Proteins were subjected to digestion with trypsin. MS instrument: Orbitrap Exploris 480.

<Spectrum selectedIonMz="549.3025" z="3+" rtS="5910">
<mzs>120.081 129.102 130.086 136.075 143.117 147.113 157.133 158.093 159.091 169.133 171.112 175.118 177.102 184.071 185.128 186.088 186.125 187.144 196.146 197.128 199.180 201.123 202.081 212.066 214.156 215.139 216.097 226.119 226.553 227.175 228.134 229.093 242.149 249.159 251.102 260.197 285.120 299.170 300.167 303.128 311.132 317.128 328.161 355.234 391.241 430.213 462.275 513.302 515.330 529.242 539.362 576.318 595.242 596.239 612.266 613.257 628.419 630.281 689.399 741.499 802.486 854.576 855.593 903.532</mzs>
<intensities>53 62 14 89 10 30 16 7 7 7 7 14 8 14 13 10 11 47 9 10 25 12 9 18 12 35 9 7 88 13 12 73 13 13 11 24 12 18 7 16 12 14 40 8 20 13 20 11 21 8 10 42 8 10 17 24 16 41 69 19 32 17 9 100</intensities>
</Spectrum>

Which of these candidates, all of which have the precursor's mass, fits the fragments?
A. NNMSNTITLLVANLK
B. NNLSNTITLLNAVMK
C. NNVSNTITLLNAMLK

C, i.e. NNVSNTITLLNAMLK.

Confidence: 99%
Peak annotations: 147.113 = y1 +K, 260.197 = y2 +L, 391.241 = y3 +M, 462.275 = y4 +A, 576.318 = y5 +N, 689.399 = y6 +L, 802.486 = y7 +L, 903.532 = y8 +T, 229.093 = b2 +NN, 328.161 = b3 +V, 529.242 = b5 +SN, 630.281 = b6 +T, 129.102 = y1-H2O, 130.086 = y1-NH3, 212.066 = b2-NH3, 311.132 = b3-NH3, 613.257 = b6-NH3, 300.167 = a3, 158.093 = internal-NA-CO, 184.071 = internal-SN-H2O, 186.088 = internal-NA, 187.144 = internal-TI-CO, 197.128 = internal-TI-H2O, 199.180 = internal-LL-CO, 202.081 = internal-SN, 215.139 = internal-TI, 216.097 = internal-NT, 227.175 = internal-LL, 228.134 = internal-LN, 285.120 = internal-SNT-H2O, 299.170 = internal-LNA, 303.128 = internal-SNT, 317.128 = internal-NAM, 430.213 = internal-LNAM